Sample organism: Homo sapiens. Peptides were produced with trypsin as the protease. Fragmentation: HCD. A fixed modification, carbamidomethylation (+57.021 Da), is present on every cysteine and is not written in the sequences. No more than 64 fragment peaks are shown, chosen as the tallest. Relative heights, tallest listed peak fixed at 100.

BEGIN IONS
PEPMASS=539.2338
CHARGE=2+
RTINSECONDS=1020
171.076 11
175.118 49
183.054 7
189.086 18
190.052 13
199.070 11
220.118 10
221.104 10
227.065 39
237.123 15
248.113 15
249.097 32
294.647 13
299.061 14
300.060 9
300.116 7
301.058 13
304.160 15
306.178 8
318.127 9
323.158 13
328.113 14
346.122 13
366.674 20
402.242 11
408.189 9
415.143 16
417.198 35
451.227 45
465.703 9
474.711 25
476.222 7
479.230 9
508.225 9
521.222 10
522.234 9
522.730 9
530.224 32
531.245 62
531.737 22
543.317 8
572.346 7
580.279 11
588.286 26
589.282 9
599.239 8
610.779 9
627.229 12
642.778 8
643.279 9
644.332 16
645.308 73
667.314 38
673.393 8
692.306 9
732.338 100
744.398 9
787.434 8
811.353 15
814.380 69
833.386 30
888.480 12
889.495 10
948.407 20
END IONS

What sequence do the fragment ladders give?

In neutral form, the 2+ precursor at m/z 539.2338 has a mass of 1076.453 Da.

y series, read from the C-terminus, starting from water plus a proton (19.018):
y1 175.118: +156.100 = R
y2 304.160: +129.042 = E
y3 451.227: +147.067 = F
y4 588.286: +137.059 = H
y5 645.308: +57.022 = G
y6 732.338: +87.030 = S
y7 833.386: +101.048 = T
y8 948.407: +115.021 = D
Gap from the last y ion to MH+: 129.05 = possibly E

Start at 1.007 (a proton) and follow the b series from the N-terminus:
b? 346.122: +345.115 = a gap, left open
b? 627.229: +281.107 = a gap, left open
Last b ion to MH+ minus water: 432.22 = a gap, left open

What the steps support is <129.05>DTSGHFER; they leave the rest open.

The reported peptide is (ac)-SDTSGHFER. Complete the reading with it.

129.05 Da is (ac)-S, whose residues add up to 129.043.
Its calculated mass is 1076.452 Da, and the precursor gives 1076.453.

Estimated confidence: high
Matched peaks:
171.076  int. TS-H2O
175.118  y1
189.086  int. TS
227.065  b2-H2O
294.647  y4++
304.160  y2
318.127  a3
323.158  y5++
328.113  b3-H2O
346.122  b3
366.674  y6++
408.189  y7-H2O++
415.143  b4-H2O
417.198  y7++
451.227  y3
465.703  y8-H2O++
474.711  y8++
530.224  p-H2O++
588.286  y4
599.239  a6
627.229  b6
645.308  y5
732.338  y6
833.386  y7
948.407  y8